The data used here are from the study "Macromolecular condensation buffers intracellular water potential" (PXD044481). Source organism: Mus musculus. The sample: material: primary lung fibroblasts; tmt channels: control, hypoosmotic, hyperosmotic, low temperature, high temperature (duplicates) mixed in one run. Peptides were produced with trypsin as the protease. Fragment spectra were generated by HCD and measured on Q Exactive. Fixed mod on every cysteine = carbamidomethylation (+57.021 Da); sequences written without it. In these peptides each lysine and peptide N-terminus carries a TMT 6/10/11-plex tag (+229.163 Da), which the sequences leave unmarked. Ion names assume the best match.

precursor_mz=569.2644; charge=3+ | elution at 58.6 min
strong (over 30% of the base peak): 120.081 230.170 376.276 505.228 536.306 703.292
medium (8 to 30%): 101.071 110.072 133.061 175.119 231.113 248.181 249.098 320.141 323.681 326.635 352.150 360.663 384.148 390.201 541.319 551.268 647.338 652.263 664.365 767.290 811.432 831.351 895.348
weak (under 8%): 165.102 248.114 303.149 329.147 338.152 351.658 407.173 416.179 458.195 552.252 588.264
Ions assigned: immonium Q 101.07; immonium F 120.08; cleaved tag 230.17; y(1) 376.28; b(1) 390.20; b(2) 505.23; y(2) 536.31; b(3)-64 588.26; y(3)-17 647.34; b(3) 652.26; y(3) 664.37; b(4)-64 703.29; b(4) 767.29; y(4) 811.43; b(5)-64 831.35; b(5) 895.35
Candidate: CDM(+15.99)DQFQCK
Posterior probability: 99%
PTMs: oxidation on M3
Calculated monoisotopic mass: 1704.7675 Da
Precursor mass error: +2.2 ppm
Matched intensity: 67%
Source protein: Prolow-density lipoprotein receptor-related protein 1 (Lrp1, Q91ZX7)
Protein's organism: Mus musculus